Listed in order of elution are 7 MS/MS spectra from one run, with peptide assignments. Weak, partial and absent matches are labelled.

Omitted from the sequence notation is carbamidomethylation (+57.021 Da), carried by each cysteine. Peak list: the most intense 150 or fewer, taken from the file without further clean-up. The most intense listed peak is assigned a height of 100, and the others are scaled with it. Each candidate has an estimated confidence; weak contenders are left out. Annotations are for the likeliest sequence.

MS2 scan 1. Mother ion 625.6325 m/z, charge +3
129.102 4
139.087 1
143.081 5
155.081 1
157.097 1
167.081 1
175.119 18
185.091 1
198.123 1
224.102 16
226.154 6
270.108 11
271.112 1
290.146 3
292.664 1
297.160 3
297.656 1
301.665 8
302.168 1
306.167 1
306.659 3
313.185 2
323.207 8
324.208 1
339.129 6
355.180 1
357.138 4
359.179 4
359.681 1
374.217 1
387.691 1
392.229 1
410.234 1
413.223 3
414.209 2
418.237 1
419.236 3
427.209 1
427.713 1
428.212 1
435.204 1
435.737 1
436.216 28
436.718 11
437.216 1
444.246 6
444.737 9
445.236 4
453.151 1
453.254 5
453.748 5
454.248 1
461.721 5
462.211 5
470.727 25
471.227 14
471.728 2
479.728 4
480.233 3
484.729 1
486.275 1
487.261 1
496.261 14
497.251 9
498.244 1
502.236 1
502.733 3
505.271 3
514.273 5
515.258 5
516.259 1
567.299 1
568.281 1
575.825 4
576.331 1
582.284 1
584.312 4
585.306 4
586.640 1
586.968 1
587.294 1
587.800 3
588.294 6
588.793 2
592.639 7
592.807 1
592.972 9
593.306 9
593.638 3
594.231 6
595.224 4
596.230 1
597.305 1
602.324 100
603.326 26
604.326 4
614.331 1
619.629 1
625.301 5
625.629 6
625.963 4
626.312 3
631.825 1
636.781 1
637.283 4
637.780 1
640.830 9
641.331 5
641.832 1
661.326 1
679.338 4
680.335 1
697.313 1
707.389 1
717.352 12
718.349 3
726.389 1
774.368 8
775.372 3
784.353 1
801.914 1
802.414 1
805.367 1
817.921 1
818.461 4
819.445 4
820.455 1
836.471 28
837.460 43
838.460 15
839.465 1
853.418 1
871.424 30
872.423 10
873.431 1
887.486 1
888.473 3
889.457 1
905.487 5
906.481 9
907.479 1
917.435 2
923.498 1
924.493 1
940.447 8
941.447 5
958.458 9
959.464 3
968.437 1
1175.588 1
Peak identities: -
Candidate sequences: unassigned

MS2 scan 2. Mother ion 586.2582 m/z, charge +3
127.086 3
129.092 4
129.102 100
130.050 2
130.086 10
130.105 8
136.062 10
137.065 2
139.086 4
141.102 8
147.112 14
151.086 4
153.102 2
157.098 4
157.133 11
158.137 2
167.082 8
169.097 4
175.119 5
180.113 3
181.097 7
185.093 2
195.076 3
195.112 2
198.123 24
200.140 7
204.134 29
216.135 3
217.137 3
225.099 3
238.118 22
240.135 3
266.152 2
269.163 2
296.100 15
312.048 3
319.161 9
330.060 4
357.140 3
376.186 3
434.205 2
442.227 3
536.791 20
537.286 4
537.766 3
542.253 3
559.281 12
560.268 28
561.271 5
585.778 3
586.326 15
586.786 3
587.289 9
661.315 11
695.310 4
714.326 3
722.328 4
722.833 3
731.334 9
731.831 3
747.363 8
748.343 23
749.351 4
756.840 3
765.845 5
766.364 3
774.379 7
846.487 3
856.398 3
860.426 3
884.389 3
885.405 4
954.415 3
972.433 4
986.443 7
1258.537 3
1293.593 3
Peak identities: y(1) +K 147.112, y(2) +G 204.134, y(3) +N(+0.98) 319.161, y(4) +G 376.186, y(6) +PS 560.268, y(7) +T 661.315, y(8) +S 748.343, y(9) +H 885.405, y(10) +S 972.433, b(2) +KS 216.135, b(3)++ +P 157.098, y(1)-H2O 129.102, y(1)-NH3 130.086, y(6)-H2O 542.253, y(9)-H2O++ 434.205, y(15)-H3PO4++ 722.328, y(16)-H3PO4++ 765.845, b(2)-H2O 198.123, b(8)-H3PO4 774.379, b(16)-H3PO4++ 756.840, internal-PSGN(+0.98) 357.140, y(1)-H2O M+1 130.105, y(6) M+1 561.271, y(15)-H3PO4++ M+1 722.833, y(8) M+1 749.351
Candidate sequences:
* KSPAS(+79.97)SFSHSTPSGN(+0.98)GK, probability 90%

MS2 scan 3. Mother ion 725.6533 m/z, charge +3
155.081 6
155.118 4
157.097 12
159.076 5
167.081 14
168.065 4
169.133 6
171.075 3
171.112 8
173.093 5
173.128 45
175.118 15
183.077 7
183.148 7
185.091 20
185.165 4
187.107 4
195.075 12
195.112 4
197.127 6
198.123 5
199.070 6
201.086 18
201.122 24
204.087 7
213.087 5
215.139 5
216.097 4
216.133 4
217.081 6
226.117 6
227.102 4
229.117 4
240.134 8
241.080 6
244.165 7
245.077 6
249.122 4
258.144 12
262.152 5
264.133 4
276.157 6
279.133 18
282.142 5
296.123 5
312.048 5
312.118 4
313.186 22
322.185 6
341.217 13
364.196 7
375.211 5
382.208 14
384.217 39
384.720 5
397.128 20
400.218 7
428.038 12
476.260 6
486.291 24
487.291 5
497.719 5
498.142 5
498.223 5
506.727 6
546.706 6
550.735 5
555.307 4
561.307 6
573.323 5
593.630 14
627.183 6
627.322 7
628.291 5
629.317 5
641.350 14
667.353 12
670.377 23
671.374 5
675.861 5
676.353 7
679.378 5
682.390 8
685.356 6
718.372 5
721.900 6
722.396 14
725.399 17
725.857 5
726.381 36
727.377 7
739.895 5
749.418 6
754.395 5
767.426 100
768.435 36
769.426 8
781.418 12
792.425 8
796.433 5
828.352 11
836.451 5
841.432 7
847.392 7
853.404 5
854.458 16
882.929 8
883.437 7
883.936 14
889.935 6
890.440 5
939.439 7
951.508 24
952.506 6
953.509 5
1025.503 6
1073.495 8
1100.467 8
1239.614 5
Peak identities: y(2) +EK 276.157, y(4) +PL 486.291, y(5) +S 573.323, y(6) +P 670.377, y(7) +P 767.426, y(7)++ 384.217, y(8) +S 854.458, y(9) +P 951.508, y(9)++ 476.260, b(2) +LS 201.122, y(2)-H2O 258.144, y(5)-H2O 555.307, y(7)-H2O 749.418, y(7)-H2O++ 375.211, y(8)-H2O 836.451, b(7)-H3PO4 679.378, a(2) 173.128, internal-PSP-H2O 264.133, internal-PSP 282.142, internal-PSK 313.186, internal-SPSK 400.218, y(7)++ M+1 384.720, y(4) M+1 487.291, y(7) M+1 768.435, y(9) M+1 952.506, y(9) M+2 953.509
Candidate sequences:
* LSPSKS(+79.97)PS(+79.97)LS(+79.97)PSPPSPLEK, probability 55%
* LSPS(+79.97)KSPS(+79.97)LS(+79.97)PSPPSPLEK, probability 15%
* LSPS(+79.97)KS(+79.97)PSLS(+79.97)PSPPSPLEK, probability 10%
These differ only in where the modification sits.

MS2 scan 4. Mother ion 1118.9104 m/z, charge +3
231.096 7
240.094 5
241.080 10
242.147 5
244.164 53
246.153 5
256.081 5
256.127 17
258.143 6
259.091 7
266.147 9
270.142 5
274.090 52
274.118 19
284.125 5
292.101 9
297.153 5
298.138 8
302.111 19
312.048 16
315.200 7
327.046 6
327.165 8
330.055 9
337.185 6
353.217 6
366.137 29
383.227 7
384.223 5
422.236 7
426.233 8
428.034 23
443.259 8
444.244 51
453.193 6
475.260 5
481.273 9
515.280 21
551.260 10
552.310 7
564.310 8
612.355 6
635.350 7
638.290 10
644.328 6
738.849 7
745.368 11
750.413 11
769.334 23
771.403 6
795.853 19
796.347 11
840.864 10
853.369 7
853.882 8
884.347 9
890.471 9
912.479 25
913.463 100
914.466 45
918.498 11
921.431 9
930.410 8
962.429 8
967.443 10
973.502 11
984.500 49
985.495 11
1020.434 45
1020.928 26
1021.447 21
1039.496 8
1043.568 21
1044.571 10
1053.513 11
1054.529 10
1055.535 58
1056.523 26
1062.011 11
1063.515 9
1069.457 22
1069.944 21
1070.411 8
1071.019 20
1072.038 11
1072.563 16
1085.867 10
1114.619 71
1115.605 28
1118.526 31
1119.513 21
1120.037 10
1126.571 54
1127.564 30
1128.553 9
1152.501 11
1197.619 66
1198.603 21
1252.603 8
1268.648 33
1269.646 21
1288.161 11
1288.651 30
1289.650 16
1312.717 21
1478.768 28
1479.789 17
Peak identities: y(4) 444.244, y(5) +A 515.280, y(5)++ 258.143, y(6) +E 644.328, y(7) +T 745.368, y(9) +PA 913.463, y(10) +A 984.500, y(11) +A 1055.535, y(12) +A 1126.571, y(13) +A 1197.619, y(14) +A 1268.648, y(16) +PL 1478.768, b(3) +APP 266.147, b(4) +A 337.185, b(6) +SK 552.310, b(8) +PT 750.413, b(10) +PA 918.498, b(12) +PV 1114.619, b(14) +PT 1312.717, y(4)-H2O 426.233, y(23)-H2O++ 1063.515, y(24)-H3PO4++ 1072.038, b(23)-NH3++ 1071.019, internal-TE 231.096, internal-PAS 256.127, internal-TPA 270.142, internal-EAP 298.138, internal-AASP 327.165, internal-PLAA 353.217, internal-PASK 384.223, internal-PPASK 481.273, y(9) M+1 914.466, y(12) M+1 1127.564, y(14) M+1 1269.646
Candidate sequences:
* APPASKPTPAPVPTPT(+79.97)GAASPLAAAAAPATEAPQ(+0.98)AK, probability 70%

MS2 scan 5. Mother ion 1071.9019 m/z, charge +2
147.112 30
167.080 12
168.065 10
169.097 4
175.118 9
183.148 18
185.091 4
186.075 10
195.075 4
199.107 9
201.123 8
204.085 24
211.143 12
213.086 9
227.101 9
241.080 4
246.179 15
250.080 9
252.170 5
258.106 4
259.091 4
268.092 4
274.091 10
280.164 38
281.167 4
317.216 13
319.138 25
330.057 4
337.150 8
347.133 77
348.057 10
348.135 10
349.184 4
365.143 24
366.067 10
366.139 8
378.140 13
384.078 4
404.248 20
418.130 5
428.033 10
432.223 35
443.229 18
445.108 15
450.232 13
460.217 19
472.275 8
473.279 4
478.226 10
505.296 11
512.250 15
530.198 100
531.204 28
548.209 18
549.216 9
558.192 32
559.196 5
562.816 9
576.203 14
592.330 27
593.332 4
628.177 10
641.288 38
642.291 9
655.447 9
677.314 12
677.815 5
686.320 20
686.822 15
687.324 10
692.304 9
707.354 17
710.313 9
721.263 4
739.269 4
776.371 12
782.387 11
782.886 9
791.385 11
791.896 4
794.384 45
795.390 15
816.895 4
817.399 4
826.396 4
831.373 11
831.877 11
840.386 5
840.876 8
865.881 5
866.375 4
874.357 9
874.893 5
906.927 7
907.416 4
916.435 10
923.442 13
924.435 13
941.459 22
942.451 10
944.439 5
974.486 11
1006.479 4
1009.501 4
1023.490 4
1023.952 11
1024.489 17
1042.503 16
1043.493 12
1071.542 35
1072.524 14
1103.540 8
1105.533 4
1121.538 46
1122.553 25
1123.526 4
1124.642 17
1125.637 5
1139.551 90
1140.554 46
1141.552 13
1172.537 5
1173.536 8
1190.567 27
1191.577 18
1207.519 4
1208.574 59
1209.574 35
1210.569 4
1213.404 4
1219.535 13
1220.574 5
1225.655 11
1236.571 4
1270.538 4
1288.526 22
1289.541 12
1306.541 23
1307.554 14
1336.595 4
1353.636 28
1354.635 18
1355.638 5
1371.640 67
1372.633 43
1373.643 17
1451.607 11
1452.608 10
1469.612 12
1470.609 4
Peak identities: y(1) +K 147.112, y(2) +V 246.179, y(3) +A 317.216, y(4) +S 404.248, y(5) +T 505.296, y(6) +S 592.330, y(7) +D 707.354, y(8) +S 794.384, y(9) +F 941.459, y(10) +T 1042.503, y(11) +P 1139.551, y(12) +S(+79.97) 1306.541, y(13) +Y 1469.612, y(15)++ +PL 840.386, y(8)-H2O 776.371, y(9)-H2O 923.442, y(10)-H2O 1024.489, y(11)-H2O 1121.538, y(12)-H3PO4 1208.574, y(12)-H2O 1288.526, y(13)-H3PO4 1371.640, y(13)-H2O 1451.607, y(13)-H3PO4++ 686.320, y(15)-H3PO4++ 791.385, y(15)-H2O++ 831.373, y(16)-H3PO4++ 874.893, b(3)-H3PO4 366.067, b(5)-H3PO4 576.203, b(6)-H3PO4 739.269, internal-S(+79.97)PL 378.140, y(6) M+1 593.332, y(13)-H3PO4++ M+1 686.822, y(13)-H3PO4++ M+2 687.324, y(8) M+1 795.390, y(15)-H2O++ M+1 831.877, y(11) M+1 1140.554, y(11) M+2 1141.552, y(12)-H3PO4 M+1 1209.574, y(12)-H3PO4 M+2 1210.569, y(12) M+1 1307.554, y(13)-H3PO4 M+1 1372.633, y(13)-H3PO4 M+2 1373.643, y(13)-H2O M+1 1452.608, y(13) M+1 1470.609
Candidate sequences:
* ES(+79.97)S(+79.97)PLYS(+79.97)PTFSDSTSAVK, probability 98%

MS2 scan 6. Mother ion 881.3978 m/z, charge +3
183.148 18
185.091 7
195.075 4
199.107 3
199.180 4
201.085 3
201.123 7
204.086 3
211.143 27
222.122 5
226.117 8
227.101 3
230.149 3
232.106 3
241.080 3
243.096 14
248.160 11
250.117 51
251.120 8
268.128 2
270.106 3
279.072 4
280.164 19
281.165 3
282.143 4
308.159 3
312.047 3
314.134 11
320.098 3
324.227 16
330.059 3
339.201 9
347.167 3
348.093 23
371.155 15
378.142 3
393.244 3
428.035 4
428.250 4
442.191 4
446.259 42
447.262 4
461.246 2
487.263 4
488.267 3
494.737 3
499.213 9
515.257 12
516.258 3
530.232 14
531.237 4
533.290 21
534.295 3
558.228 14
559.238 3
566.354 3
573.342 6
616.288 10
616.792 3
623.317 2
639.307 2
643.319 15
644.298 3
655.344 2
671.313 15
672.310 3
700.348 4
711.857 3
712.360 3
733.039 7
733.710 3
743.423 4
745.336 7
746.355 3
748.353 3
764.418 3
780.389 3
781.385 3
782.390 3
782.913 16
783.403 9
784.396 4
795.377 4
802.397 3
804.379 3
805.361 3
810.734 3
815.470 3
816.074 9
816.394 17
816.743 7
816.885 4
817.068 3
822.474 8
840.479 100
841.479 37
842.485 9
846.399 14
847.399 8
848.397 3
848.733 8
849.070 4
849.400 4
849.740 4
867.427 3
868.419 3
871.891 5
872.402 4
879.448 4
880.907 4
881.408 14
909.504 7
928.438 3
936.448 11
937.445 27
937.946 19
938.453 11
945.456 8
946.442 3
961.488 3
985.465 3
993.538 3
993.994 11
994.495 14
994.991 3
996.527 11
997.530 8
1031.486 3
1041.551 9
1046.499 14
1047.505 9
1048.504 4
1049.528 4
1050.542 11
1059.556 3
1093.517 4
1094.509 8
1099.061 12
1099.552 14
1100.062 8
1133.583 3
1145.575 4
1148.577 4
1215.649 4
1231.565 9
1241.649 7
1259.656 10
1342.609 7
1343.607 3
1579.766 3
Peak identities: y(2) +TK 248.160, y(4) +PT 446.259, y(5) +S 533.290, y(7) +PL 743.423, y(8) +P 840.479, y(10) +SS(+79.97) 1094.509, y(11) +H 1231.565, y(11)++ 616.288, y(15)++ 816.394, y(17)++ +LE 937.445, y(18)++ +I 993.994, y(19)++ +L 1050.542, y(20)++ +P 1099.061, y(20)+++ 733.039, b(2) +T(+79.97)P 279.072, y(2)-H2O 230.149, y(4)-H2O 428.250, y(8)-H2O 822.474, y(9)-H3PO4 909.504, y(10)-H3PO4 996.527, y(11)-H3PO4 1133.583, y(12)-H2O 1342.609, y(16)-H2O++ 871.891, y(17)-H2O++ 928.438, y(18)-NH3++ 985.465, b(3)-H3PO4 348.093, b(5)-H3PO4 558.228, b(6)-H3PO4 671.313, b(7)-H3PO4 784.396, precursor-H3PO4+++ 848.733, internal-PL-CO 183.148, internal-SP 185.091, internal-PT 199.107, internal-LS 201.123, internal-PL 211.143, internal-PLI 324.227, internal-S(+79.97)PL 378.142, internal-PLILE 566.354, y(4) M+1 447.262, y(5) M+1 534.295, y(11)++ M+1 616.792, y(8) M+1 841.479, y(8) M+2 842.485, precursor-H3PO4+++ M+1 849.070, precursor-H3PO4+++ M+2 849.400, precursor-H3PO4+++ M+3 849.740, y(17)++ M+1 937.946, y(17)++ M+2 938.453, y(18)++ M+1 994.495, y(18)++ M+2 994.991, y(10)-H3PO4 M+1 997.530, y(12)-H2O M+1 1343.607
Candidate sequences:
* T(+79.97)PS(+79.97)PLILEGTIEHSS(+79.97)PPLSPTTK, probability 95%

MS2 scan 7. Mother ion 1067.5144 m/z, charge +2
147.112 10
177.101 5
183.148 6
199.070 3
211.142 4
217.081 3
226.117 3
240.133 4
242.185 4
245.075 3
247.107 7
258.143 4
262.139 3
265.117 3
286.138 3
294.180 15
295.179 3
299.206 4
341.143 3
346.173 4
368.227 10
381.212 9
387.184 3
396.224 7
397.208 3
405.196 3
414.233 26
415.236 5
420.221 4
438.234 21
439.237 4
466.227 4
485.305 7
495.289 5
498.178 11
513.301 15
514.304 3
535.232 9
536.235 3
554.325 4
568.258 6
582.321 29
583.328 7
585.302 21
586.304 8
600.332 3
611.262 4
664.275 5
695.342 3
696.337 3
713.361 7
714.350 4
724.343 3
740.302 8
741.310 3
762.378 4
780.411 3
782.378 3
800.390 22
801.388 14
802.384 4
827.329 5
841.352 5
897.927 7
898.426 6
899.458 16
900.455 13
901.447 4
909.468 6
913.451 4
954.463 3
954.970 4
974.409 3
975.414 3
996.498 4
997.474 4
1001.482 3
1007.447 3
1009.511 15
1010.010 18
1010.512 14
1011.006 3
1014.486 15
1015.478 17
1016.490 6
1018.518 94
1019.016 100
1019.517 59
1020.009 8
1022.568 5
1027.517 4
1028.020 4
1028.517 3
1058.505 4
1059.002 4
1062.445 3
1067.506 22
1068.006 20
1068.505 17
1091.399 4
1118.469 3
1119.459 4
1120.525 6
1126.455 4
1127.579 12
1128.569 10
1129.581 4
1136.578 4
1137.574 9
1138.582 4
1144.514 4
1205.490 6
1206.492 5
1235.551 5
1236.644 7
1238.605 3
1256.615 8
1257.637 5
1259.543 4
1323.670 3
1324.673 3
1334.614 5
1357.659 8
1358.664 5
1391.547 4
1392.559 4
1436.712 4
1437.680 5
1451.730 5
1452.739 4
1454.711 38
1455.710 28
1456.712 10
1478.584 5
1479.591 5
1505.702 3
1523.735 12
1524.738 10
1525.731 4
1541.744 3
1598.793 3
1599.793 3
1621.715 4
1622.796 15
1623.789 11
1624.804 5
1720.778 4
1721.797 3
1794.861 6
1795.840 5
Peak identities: y(1) +K 147.112, y(2) +F 294.180, y(3) +S 381.212, y(4) +G 438.234, y(5) +F 585.302, y(6) +Q 713.361, y(7) +S 800.390, y(8) +V 899.458, y(9) +D 1014.486, y(10) +I 1127.579, y(11) +Q(+0.98) 1256.615, y(14) +SPT(+79.97) 1621.715, y(15) +V 1720.778, b(2) +KL 242.185, b(3) +G 299.206, b(4) +D 414.233, b(5) +V 513.301, b(6) +S 600.332, b(9) +PT(+79.97)Q(+0.98) 1007.447, b(10) +I 1120.525, b(11) +D 1235.551, b(12) +V 1334.614, y(4)-H2O 420.221, y(6)-H2O 695.342, y(6)-NH3 696.337, y(7)-H2O 782.378, y(11)-H2O 1238.605, y(13)-H3PO4 1436.712, y(14)-H3PO4 1523.735, y(15)-H3PO4 1622.796, y(17)-H3PO4 1794.861, y(17)-H3PO4++ 897.927, y(18)-H3PO4++ 954.463, b(4)-H2O 396.224, b(4)-NH3 397.208, b(5)-H2O 495.289, b(6)-H2O 582.321, b(9)-H3PO4 909.468, b(11)-H3PO4 1137.574, b(12)-H3PO4 1236.644, b(13)-H3PO4 1323.670, b(14)-H3PO4 1451.730, b(15)-H3PO4 1598.793, a(5) 485.305, precursor-H3PO4++ 1018.518, precursor-H2O++ 1058.505, precursor++ 1067.506, internal-LGD 286.138, b(4) M+1 415.236, y(4) M+1 439.237, b(5) M+1 514.304, b(6)-H2O M+1 583.328, y(5) M+1 586.304, y(7) M+1 801.388, y(7) M+2 802.384, y(17)-H3PO4++ M+1 898.426, y(8) M+1 900.455, y(18)-H3PO4++ M+1 954.970, precursor-H3PO4++ M+1 1019.016, precursor-H3PO4++ M+2 1019.517, precursor-H2O++ M+1 1059.002, precursor++ M+1 1068.006, precursor++ M+2 1068.505, b(11)-H3PO4 M+1 1138.582, b(13)-H3PO4 M+1 1324.673, b(14)-H3PO4 M+1 1452.739, y(14)-H3PO4 M+1 1524.738, y(14)-H3PO4 M+2 1525.731, b(15)-H3PO4 M+1 1599.793, y(15)-H3PO4 M+1 1623.789, y(15)-H3PO4 M+2 1624.804
Candidate sequences:
* KLGDVSPT(+79.97)Q(+0.98)IDVSQFGSFK, probability 90%

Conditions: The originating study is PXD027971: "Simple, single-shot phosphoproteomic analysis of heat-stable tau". The study's record names Macaca mulatta and Rattus norvegicus. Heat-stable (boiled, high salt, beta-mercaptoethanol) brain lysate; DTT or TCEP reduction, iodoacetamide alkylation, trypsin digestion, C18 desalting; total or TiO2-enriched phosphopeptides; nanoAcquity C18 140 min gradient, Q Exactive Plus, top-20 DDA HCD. The sample: material: dorsolateral prefrontal cortex; time: 28.6 years of age; age group: aged; extract: heat-stable fraction, TiO2 phosphopeptide enrichment. Protein cleavage by trypsin.